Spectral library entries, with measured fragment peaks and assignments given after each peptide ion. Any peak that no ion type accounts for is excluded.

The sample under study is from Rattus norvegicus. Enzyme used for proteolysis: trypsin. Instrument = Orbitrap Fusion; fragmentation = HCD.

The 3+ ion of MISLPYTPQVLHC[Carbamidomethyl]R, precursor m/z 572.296
[136.076, 81] = immonium Y
[173.129, 168] = int. IS-28
[201.123, 279] = int. IS
[217.137, 1000] = a2
[226.119, 68] = int. PQ
[233.128, 195] = int. PY-28
[245.132, 296] = b2
[261.123, 249] = int. PY
[314.154, 216] = b3-18
[332.163, 155] = b3
[335.149, 50] = y2
[362.171, 260] = int. PYT
[455.238, 207] = y7^2
[472.210, 104] = y3
[496.760, 84] = y8-18^2
[497.255, 66] = y8-17^2
[505.762, 244] = y8^2
[585.292, 116] = y4
[587.287, 54] = y9^2
[626.816, 113] = y10-18^2
[635.820, 568] = y10^2
[684.359, 94] = y5
[812.421, 64] = y6
[892.452, 59] = y7-17
[909.471, 839] = y7
[1010.526, 264] = y8
[1173.586, 142] = y9
[1270.619, 146] = y10
Chance of being right: 0.99